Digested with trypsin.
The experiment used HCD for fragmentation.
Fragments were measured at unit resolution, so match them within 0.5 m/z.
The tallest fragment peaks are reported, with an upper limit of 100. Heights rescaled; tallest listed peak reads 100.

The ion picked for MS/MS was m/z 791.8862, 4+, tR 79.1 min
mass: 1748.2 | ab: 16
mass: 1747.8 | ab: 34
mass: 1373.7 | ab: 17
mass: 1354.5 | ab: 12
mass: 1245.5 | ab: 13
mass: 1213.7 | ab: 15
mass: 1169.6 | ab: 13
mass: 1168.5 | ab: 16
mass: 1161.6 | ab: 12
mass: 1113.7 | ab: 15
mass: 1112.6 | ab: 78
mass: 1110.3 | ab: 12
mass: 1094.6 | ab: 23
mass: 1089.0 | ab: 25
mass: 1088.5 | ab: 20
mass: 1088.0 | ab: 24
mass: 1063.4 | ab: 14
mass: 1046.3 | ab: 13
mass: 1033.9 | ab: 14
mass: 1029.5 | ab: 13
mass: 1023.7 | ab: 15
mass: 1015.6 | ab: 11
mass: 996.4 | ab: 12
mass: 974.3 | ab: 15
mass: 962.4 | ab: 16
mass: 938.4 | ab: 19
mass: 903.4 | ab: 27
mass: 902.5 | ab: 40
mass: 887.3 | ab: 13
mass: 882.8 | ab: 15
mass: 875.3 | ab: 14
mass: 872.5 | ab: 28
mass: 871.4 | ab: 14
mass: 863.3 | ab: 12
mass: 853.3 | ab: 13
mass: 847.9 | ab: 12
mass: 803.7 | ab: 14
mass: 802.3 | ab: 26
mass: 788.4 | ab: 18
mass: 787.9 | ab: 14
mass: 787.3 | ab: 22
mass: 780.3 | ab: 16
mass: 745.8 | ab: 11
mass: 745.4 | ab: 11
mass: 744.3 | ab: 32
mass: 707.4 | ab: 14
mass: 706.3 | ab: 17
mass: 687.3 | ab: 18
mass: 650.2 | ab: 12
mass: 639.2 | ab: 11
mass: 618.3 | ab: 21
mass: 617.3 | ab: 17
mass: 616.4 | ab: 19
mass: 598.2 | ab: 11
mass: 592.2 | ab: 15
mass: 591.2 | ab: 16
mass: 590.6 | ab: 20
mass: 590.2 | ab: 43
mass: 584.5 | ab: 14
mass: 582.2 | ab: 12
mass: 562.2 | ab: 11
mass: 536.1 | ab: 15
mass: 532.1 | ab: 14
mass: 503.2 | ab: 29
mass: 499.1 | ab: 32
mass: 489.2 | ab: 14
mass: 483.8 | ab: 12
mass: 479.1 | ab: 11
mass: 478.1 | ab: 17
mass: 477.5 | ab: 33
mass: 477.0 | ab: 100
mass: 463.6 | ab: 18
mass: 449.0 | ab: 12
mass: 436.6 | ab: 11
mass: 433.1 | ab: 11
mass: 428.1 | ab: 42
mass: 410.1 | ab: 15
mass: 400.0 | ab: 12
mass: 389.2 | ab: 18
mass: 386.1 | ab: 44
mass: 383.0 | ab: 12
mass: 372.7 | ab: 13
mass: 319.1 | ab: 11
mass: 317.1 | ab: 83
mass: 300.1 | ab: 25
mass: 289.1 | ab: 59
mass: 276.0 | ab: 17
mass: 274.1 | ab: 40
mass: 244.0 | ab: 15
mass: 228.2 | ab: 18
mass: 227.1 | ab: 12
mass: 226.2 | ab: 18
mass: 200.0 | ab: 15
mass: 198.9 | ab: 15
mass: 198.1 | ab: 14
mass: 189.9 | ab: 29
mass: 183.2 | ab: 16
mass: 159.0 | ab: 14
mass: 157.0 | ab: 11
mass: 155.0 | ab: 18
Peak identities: y2 (276.0), y3 (389.2), y4 (503.2), y5 (616.4), y7 (788.4), y8 (902.5), y9 (1015.6), y10 (1112.6), y11 (1213.7), y12 (1373.7), y15 (1747.8), y16 2+ (938.4), y17 2+ (996.4), y19 2+ (1088.0), b2 (317.1), b3 (477.0), b4 (590.2), b6 (744.3), y10-H2O (1094.6), a1 (189.9), a2 (289.1), a4 (562.2), a7 (863.3), a8 (962.4), y6 or b5 (687.3), b6 iso1 (745.4), y8 iso1 (903.4), y10 iso1 (1113.7)
Leading candidate: [+57.0215]-C[+57.0215]VC[+57.0215]LPGFVPSDKPNYC[+57.0215]TPLNTALNLEK
Estimated probability: 0.75
Could also be: none